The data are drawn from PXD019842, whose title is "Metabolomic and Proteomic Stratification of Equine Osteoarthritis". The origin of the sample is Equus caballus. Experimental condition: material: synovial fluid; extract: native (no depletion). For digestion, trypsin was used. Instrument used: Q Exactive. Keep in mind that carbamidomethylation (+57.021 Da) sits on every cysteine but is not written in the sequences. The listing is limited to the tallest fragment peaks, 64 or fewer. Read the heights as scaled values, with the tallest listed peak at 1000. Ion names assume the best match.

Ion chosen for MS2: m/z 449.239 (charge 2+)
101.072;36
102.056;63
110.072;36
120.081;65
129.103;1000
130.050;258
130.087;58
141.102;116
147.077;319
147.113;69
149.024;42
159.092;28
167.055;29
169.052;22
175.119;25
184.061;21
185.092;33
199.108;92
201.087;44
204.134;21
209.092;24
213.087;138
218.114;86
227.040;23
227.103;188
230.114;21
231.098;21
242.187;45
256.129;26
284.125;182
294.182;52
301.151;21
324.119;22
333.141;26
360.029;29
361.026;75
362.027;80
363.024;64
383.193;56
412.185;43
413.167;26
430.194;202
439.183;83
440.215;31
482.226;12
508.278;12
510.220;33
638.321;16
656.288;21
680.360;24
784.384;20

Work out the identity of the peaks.
imm. Q at 101.072, imm. E at 102.056, y1-NH3+ at 130.050, y1+ at 147.077, y2-NH3+ at 201.087, y2+ at 218.114, b2+ at 242.187, int. PDA at 284.125, y3+ at 333.141, y4-H2O+ at 412.185, y4-NH3+ at 413.167, y4+ at 430.194, int. PEPD at 439.183, int. PEPDA at 510.220, y6+ at 656.288, b6+ at 680.360, y7+ at 784.384

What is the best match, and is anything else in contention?
1. LKPEPDAQ | very high, 99%

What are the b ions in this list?
b2 and b6.

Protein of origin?
Albumin (ALB, P35747), residues 139 to 146; number of other genes with the same peptide: 1.